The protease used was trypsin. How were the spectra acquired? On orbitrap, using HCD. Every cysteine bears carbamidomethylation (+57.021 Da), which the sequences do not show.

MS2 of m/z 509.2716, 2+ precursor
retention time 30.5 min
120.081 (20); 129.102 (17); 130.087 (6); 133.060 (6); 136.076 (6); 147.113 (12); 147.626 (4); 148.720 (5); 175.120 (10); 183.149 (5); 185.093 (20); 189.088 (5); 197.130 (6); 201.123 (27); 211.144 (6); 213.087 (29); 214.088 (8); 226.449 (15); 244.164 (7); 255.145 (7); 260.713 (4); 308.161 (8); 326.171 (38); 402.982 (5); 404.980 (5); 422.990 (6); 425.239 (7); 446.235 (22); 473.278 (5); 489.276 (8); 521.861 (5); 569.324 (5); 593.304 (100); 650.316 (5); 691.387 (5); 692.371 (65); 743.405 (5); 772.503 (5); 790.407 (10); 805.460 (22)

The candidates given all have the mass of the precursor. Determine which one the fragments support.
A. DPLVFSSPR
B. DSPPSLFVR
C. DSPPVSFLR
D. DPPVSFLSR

Option: A; peptide: DPLVFSSPR. b and y ions matched: 8 for A, 1 for B, 1 for C and 3 for D.

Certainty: 99%
Fragment assignments: y1 175.12, y4 446.24, y5 593.30, y6 692.37, y7 805.46, b2 213.09, b3 326.17, b4 425.24, y2-NH3 255.15, b3-H2O 308.16, a2 185.09, internal PL-CO 183.15, internal PL 211.14, imm. F 120.08